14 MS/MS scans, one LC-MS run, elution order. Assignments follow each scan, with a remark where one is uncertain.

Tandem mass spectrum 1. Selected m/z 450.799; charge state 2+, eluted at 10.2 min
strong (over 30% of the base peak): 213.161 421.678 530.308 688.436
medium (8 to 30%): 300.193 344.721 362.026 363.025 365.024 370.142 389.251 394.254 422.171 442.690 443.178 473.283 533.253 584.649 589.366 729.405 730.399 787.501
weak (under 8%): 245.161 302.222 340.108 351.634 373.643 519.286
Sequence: LVVK(lac)GGKK
Estimated confidence: 0.70
Interpreted peaks:
b2 213.161
y6++ 344.721
y4 389.251
y7++ 394.254
y5 589.366
y6 688.436
y7 787.501

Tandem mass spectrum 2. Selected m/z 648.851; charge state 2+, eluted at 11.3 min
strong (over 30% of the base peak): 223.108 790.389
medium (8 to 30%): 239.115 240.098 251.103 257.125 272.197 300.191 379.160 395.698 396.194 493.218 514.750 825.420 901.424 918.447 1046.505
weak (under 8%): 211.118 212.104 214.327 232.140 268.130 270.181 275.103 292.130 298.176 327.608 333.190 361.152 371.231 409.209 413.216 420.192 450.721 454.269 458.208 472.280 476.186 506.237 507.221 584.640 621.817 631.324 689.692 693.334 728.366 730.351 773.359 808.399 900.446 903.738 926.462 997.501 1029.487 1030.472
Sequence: K(lac)VATPPNQNQK
Estimated confidence: 0.75
Interpreted peaks:
a2 272.197
b2 300.191
b3 371.231
y7++ 413.216
b4-H2O 454.269
b4 472.280
y5 631.324
y6 728.366
y7-NH3 808.399
y7 825.420
y8 926.462
y9 997.501

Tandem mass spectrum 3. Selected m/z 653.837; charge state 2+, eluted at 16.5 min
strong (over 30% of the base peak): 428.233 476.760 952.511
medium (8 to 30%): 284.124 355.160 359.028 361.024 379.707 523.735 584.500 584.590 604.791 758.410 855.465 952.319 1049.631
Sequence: GEPAPPPGK(lac)AGEK
Estimated confidence: 0.30
Also possible: GEPAPPPGKAGEK(lac) (0.10)
Interpreted peaks (first sequence):
b3 284.124
b4 355.160
y7++ 379.707
y8++ 428.233
y9++ 476.760
y7 758.410
y8 855.465
y9 952.511

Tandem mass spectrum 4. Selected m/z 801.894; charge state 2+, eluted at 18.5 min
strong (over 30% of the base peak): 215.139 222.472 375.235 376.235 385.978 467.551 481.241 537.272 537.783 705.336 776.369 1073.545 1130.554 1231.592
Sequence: ELETGPK(lac)ASHGYGGK
Estimated confidence: 0.40
Interpreted peaks:
a2 215.139
y5 481.241
y10++ 537.272
y7 705.336
y8 776.369
y10 1073.545
y11 1130.554
y12 1231.592

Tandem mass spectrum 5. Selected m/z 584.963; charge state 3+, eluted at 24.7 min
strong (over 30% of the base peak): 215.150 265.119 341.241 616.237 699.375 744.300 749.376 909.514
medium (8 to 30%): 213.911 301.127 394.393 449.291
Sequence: HYEDAQVPLTNHK(lac)K with an M+1 precursor
Estimated confidence: 0.40
Interpreted peaks:
b2 301.127
b5 616.237
y5 699.375
b6 744.300
y7 909.514

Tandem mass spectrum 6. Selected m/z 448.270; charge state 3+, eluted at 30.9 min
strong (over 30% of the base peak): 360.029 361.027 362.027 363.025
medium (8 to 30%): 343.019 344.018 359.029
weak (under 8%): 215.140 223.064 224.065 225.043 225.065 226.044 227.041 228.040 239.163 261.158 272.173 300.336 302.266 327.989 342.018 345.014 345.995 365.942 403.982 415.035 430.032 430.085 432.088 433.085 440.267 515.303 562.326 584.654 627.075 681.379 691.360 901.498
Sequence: LTVKPIETK(lac)NK
Estimated confidence: 0.35
Interpreted peaks:
b2 215.140
y2 261.158
y8++ 515.303
y4 562.326
y5 691.360
y7 901.498

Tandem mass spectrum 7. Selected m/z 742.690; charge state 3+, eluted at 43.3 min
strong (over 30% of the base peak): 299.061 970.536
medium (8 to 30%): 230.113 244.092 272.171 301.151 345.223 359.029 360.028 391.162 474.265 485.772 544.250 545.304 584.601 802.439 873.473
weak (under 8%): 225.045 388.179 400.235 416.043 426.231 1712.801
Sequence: TQASSSFQDSSQPAGK(lac)AEGIR with an M+2 precursor
Estimated confidence: 0.40
Interpreted peaks:
b2 230.113
int. QD 244.092
b3 301.151
y3 345.223
b4 388.179
int. FQD 391.162
int. PAGK(lac) 426.231
y4 474.265
y9++ 485.772
y5 545.304
y7 802.439
y8 873.473
y9 970.536

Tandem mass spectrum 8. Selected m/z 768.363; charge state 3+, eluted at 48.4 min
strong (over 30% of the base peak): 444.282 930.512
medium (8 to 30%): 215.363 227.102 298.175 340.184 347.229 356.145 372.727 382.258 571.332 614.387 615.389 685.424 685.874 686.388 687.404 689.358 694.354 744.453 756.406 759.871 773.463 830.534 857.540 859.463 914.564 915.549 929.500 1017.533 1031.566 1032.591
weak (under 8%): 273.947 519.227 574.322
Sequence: QEPLEEDSPSSSSAGLDK(lac)AQR
Estimated confidence: 0.40
Interpreted peaks:
y5 689.358
y7 859.463
y8 930.512
y9 1017.533

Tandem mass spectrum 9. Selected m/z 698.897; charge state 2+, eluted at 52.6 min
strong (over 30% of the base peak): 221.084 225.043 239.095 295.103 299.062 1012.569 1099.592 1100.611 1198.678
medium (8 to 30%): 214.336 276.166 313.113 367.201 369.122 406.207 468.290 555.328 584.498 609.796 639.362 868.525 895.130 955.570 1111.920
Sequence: TPVSGSLK(lac)SPVPR
Estimated confidence: 0.75
Interpreted peaks:
b4-H2O 367.201
y4 468.290
y5 555.328
y12-H2O++ 639.362
y7 868.525
y8 955.570
y9 1012.569
y10 1099.592
y11 1198.678

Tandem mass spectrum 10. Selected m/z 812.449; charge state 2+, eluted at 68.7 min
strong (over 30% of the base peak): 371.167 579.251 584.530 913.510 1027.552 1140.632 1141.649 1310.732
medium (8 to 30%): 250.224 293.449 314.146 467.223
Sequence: NAQGIINPIEAK(lac)QR
Estimated confidence: 0.35
Interpreted peaks:
b3 314.146
b4 371.167
b5-NH3 467.223
y7 913.510
y8 1027.552
y9 1140.632
y11 1310.732

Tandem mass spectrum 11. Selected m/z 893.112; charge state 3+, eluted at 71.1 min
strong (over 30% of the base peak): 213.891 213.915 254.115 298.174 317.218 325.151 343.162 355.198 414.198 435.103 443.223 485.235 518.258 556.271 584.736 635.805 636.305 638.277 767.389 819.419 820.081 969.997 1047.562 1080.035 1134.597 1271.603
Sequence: YGPK(lac)GYGYGQGAGTLSTDKGESLGIK with an M+1 precursor
Estimated confidence: 0.40
Interpreted peaks:
y3 317.218
b4 518.258
y24+++ 819.419
y20++ 969.997
y10 1047.562
y22++ 1080.035
y11 1134.597

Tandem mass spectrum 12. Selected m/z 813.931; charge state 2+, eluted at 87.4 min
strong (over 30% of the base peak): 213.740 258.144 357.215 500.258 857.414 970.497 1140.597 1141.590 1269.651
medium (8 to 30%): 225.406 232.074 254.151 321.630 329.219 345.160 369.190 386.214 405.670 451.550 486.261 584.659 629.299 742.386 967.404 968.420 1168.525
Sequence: K(lac)GVEGLIDIENPNR with an M+1 precursor
Estimated confidence: 0.90
Monoisotopic mass: 1624.8420 Da
Intensity explained: 68%
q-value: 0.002
Protein match: 28 kDa heat- and acid-stable phosphoprotein (PDAP1, Q13442)
Organism: Homo sapiens
Interpreted peaks:
b2 258.144
a3 329.219
b3 357.215
y3-NH3 369.190
y3 386.214
b4 486.261
y4 500.258
y5 629.299
y6 742.386
y7 857.414
y8 970.497
y10 1140.597
y10 M+1 1141.590
y11 1269.651

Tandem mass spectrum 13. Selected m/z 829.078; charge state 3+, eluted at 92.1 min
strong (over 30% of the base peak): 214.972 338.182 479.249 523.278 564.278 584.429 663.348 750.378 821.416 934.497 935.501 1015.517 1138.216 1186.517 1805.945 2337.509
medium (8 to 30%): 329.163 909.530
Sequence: EGSPIPHDPEFGSK(lac)LASVPEYR with an M+1 precursor
Estimated confidence: 0.40
Interpreted peaks:
y2 338.182
y4 564.278
y5 663.348
y6 750.378
y7 821.416
y8 934.497
y8 M+1 935.501

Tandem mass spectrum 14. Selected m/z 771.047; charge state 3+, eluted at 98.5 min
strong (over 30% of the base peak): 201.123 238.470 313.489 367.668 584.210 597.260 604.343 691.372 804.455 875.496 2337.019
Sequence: VEK(lac)DTM(ox)SDQALEALSASLGTR with an M+1 precursor
Estimated confidence: 0.40
Interpreted peaks:
a2 201.123
b10++ 597.260
y6 604.343
y7 691.372
y8 804.455
y9 875.496

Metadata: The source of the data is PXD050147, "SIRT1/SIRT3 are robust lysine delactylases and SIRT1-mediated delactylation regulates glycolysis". The material is from Homo sapiens. HepG2 cell lysates were digested in solution with trypsin. Peptides were enriched with pan anti-Kla or pan anti-Kac antibody beads in NETN buffer, eluted with 0.1% TFA, and analysed label-free on a Q Exactive HF. Experimental condition: strain: HepG2; material: cells; health: hepatoblastoma; genotype: wild type; extract: lysine lactylation peptide enrichment (pan anti-Kla). Cleaved with trypsin. Instrument: Q Exactive HF (fragmentation by HCD).